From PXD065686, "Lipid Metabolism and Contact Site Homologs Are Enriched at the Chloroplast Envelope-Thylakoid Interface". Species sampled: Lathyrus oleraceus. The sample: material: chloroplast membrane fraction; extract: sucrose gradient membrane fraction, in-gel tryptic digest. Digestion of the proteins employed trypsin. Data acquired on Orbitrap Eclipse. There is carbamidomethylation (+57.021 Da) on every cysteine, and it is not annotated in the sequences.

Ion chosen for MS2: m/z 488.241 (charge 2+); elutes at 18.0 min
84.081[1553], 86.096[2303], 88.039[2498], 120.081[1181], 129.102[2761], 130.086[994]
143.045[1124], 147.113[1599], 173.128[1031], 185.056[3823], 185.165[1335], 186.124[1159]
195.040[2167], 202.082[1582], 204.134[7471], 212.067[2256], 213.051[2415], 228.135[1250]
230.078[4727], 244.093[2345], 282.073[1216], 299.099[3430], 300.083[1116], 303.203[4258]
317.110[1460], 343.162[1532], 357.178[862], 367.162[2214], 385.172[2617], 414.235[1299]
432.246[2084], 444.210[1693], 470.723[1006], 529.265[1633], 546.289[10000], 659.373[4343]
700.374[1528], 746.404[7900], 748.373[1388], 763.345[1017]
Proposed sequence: DNSLNEVGK (0.99)
PTMs: none
Molecular formula: C39H66N12O17
Calculated mass: 974.4669 Da
Explained intensity: 78%
Backbone bonds with an ion: 7 of 8
Measured neutral mass: 974.467 Da
Assigned peaks: 147.113 y1 | 204.134 y2 | 303.203 y3 | 432.246 y4 | 546.289 y5 | 659.373 y6 | 746.404 y7 | 230.078 b2 | 317.110 b3 | 129.102 y1-H2O | 130.086 y1-NH3 | 186.124 y2-H2O | 414.235 y4-H2O | 529.265 y5-NH3 | 212.067 b2-H2O | 213.051 b2-NH3 | 299.099 b3-H2O | 300.083 b3-NH3 | 88.039 a1 | 202.082 a2 | 228.135 internal LN | 244.093 internal NE | 343.162 internal NEV | 357.178 internal LNE | 444.210 internal SLNE | 84.081 imm. K-NH3 | 86.096 imm. L/I